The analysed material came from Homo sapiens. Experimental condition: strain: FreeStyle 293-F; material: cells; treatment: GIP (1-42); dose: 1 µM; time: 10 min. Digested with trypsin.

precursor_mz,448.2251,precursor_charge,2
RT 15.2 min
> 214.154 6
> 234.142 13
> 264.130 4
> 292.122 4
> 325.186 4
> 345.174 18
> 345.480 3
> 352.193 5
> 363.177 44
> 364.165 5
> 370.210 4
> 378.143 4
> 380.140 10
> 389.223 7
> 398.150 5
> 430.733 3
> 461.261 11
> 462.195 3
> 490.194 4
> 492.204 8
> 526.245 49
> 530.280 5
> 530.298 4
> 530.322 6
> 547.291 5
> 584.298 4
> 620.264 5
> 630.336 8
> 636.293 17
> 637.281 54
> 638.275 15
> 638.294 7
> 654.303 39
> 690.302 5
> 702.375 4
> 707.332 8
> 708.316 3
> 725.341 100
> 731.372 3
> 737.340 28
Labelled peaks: 214.154 a2 | 234.142 y2 | 345.174 y3-H2O | 352.193 b3-H2O | 363.177 y6^2 | 370.210 b3 | 380.140 int(YES) | 492.204 int(AQYE) | 526.245 y4 | 636.293 y5-H2O | 637.281 y5-NH3 | 654.303 y5 | 707.332 y6-H2O | 708.316 y6-NH3 | 725.341 y6
Possible sequences:
1) (cam)-LAQYESK (0.85)
2) something unlisted (0.15)
Modified residues: carbamidomethylation on the N-terminus
Mass error: -10.1 ppm
Explained intensity: 71%
Source protein: Elongation factor 1-beta (EEF1B2, P24534)
Protein positions: 123-129
Precursor neutral mass: 894.436 Da